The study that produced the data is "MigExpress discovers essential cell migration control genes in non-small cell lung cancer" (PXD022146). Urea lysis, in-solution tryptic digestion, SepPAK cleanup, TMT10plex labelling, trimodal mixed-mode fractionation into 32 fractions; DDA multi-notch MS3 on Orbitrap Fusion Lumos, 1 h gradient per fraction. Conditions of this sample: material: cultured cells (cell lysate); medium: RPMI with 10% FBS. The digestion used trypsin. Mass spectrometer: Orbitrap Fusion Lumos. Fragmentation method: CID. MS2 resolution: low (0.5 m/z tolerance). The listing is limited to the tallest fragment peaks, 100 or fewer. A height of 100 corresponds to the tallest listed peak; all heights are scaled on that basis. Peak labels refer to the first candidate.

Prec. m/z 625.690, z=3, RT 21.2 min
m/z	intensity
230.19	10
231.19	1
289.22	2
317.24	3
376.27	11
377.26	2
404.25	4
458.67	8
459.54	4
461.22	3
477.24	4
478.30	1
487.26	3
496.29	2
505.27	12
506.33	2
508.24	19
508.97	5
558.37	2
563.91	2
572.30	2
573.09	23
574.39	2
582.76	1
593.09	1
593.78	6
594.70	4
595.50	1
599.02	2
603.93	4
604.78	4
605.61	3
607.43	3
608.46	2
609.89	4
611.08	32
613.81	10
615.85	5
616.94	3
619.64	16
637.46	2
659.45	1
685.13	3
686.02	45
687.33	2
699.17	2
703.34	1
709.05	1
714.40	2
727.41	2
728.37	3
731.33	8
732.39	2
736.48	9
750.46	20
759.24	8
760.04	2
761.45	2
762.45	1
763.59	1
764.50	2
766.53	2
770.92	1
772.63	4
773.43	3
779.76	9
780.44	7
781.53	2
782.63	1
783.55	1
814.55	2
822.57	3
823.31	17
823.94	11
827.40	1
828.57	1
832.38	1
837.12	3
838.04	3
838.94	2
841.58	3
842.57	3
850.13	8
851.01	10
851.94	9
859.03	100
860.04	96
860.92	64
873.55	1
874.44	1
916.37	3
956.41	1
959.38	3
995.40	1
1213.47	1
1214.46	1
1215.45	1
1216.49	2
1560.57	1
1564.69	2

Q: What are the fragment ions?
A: 376.27 is y1, 377.26 is y1 iso1, 508.24 is b8 2+, 508.97 is y6 2+, 573.09 is b4, 619.64 is precursor-H2O 3+, 686.02 is b11 2+, 731.33 is y4, 732.39 is y4 iso1, 750.46 is b12 2+ or y11-H2O 2+, 759.24 is y11 2+, 859.03 is b7

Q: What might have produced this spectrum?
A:
1. [+229.1629]-GASQATNRENIQK[+229.1629] [0.99]